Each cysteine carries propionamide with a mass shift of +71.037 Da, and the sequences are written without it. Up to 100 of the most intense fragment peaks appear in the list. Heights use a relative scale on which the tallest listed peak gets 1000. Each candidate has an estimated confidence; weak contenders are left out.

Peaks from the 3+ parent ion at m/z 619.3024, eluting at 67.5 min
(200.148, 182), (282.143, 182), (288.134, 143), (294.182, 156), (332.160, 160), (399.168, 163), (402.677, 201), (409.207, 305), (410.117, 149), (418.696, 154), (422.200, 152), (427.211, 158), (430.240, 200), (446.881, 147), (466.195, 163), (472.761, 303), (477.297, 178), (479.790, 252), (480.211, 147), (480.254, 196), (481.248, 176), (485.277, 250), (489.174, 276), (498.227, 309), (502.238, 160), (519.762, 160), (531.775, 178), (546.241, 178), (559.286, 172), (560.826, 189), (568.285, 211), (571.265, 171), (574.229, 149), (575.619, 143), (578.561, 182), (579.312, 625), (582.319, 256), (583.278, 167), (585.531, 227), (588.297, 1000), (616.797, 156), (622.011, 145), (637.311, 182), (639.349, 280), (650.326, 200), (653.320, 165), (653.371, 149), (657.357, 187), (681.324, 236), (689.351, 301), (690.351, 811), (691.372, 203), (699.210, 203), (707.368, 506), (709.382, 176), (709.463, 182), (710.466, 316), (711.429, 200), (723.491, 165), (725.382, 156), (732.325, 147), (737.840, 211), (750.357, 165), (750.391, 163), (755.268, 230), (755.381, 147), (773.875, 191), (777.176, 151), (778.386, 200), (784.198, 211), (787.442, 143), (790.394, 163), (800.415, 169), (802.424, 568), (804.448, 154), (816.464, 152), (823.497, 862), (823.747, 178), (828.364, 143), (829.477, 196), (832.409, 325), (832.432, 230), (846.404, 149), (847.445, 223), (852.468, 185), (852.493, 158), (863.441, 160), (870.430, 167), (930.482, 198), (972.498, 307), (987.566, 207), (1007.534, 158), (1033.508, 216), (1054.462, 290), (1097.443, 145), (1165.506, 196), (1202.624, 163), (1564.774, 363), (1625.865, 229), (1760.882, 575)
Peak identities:
  588.297 y5+
  689.351 y6+
  802.424 y7+
  930.482 y8+
  681.324 b6+
  1054.462 b9+
  571.265 y5-NH3+
  653.320 y11-NH3++
Sequences that fit:
- LTDFGFCAQITPEQSK 0.90
Modifications: only the fixed ones
Monoisotopic mass: 1854.8822 Da
Mass error: +1.7 ppm
Share of listed intensity explained: 13%
Bond coverage: 5 of 15
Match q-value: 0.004
Precursor neutral mass: 1854.885 Da
Order not fixed by the main ion series: L1-F6, C7-A8, P12-K16

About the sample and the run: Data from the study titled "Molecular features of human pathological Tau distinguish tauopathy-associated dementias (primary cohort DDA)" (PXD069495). Organism(s): Homo sapiens. Proteins were subjected to digestion with trypsin. The mass spectrometer used for acquisition was timsTOF Pro.